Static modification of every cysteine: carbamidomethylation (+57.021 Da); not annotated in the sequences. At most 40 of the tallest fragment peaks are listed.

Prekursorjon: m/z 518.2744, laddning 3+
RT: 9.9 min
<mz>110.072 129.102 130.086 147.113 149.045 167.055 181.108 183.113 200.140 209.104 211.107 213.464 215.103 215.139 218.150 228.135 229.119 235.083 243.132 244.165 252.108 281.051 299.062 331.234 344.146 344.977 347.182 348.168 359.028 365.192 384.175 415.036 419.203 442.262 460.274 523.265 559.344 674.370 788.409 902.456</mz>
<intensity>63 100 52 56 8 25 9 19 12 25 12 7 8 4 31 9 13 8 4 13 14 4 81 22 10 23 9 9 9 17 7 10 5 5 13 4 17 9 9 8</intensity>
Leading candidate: LNHASKNNDVELAK
Estimated probability: 99%
Mods: none
Molecular formula: C65H109N21O23
Precursor error: +0.5 ppm
From protein: ATP-dependent Clp protease ATP-binding subunit ClpX (clpX, A0A1I7NGC1)
Neutral mass: 1551.801 Da
Stretches of unproven order: L1-N2, A4-S5
Fragment ions:
* 110.072 = imm(H)
* 129.102 = y1-H2O
* 130.086 = y1-NH3
* 147.113 = y1
* 181.108 = internal HA-CO
* 200.140 = a2
* 209.104 = internal HA
* 211.107 = b2-NH3
* 215.103 = internal DV
* 215.139 = internal EL-CO
* 218.150 = y2
* 228.135 = b2
* 229.119 = internal VE
* 243.132 = internal EL
* 252.108 = internal NH
* 331.234 = y3
* 344.146 = internal DVE
* 347.182 = b3-H2O
* 348.168 = b3-NH3
* 365.192 = b3
* 419.203 = b4-NH3
* 442.262 = y4-H2O
* 460.274 = y4
* 523.265 = b5
* 559.344 = y5
* 674.370 = y6
* 788.409 = y7
* 902.456 = y8

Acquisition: Biological source: Hyphomicrobium sp. MC8b. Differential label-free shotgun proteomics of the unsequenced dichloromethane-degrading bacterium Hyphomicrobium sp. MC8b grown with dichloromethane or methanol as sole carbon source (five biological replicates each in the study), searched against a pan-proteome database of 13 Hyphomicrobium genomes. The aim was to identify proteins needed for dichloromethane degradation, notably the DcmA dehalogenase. Protease: trypsin. The instrument used was Q Exactive HF.